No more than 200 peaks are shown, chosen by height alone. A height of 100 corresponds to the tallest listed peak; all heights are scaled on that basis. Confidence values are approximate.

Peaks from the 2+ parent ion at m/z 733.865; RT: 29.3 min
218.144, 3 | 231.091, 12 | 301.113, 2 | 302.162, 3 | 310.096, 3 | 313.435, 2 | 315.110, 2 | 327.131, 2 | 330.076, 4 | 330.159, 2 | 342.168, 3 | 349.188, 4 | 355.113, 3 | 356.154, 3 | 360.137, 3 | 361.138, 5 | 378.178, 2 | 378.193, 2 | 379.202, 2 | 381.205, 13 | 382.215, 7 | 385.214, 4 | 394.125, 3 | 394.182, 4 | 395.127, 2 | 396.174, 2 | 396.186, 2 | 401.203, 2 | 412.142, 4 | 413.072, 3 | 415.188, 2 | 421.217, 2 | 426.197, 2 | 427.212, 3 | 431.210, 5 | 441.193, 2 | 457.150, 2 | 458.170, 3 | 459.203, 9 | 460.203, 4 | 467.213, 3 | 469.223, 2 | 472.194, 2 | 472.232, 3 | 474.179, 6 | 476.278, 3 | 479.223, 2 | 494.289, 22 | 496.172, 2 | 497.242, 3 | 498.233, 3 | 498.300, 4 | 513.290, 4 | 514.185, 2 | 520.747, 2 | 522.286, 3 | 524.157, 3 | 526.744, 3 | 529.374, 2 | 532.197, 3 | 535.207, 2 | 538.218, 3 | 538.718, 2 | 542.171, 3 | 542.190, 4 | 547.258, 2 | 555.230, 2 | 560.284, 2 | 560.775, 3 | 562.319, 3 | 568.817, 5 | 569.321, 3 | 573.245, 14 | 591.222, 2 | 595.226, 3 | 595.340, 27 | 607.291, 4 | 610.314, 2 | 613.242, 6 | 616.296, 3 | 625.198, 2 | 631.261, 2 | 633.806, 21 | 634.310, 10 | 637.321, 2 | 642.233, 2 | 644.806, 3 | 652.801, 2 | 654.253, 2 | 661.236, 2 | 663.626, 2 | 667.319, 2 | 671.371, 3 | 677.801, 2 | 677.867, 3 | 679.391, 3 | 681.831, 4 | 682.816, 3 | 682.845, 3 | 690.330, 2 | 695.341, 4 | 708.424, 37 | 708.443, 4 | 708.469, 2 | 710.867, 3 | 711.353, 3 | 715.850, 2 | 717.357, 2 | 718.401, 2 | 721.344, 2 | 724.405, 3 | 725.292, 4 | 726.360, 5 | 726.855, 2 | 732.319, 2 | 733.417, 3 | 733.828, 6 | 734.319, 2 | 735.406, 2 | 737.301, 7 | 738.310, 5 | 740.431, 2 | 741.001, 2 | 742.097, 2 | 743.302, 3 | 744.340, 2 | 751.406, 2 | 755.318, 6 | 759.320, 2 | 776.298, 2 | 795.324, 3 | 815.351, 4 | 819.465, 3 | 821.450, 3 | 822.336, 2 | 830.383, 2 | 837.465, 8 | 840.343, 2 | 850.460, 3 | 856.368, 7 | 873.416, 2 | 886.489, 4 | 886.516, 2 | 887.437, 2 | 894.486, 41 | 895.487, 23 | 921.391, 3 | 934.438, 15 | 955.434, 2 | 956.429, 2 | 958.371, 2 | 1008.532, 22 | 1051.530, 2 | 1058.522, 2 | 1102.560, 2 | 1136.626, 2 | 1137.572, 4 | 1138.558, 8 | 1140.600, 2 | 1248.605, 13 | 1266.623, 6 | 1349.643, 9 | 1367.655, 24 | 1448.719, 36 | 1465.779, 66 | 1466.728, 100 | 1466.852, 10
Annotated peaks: {"218.14": "y2", "301.11": "int. ENG", "330.16": "b3", "360.14": "int. TEE", "381.21": "y3", "401.20": "int. GELT", "431.21": "a4", "441.19": "b4-H2O", "459.20": "b4", "460.20": "b4 13C", "474.18": "int. TEEN", "494.29": "y4", "555.23": "b5-H2O", "560.28": "y10-H2O 2+", "560.78": "y10-NH3 2+", "573.25": "b5", "595.34": "y5", "613.24": "b6-NH3", "633.81": "y11 2+", "634.31": "y11 2+ 13C", "708.42": "y6", "759.32": "b7", "819.47": "y7-H2O", "837.47": "y7", "894.49": "y8", "895.49": "y8 13C", "955.43": "b9-H2O", "956.43": "b9-H2O 13C", "1008.53": "y9", "1137.57": "y10", "1248.61": "y11-H2O", "1266.62": "y11", "1349.64": "y12-H2O", "1367.66": "y12", "1466.73": "precursor"}
Potential peptides:
  VTEENGELTIYAK (prob. 99%)
Mods: none
Elemental formula: C64H103N15O24
Bonds covered: 11 of 12
Neutral mass: 1465.715 Da
Order taken from the database: A12-K13

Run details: Enzyme used for proteolysis: trypsin.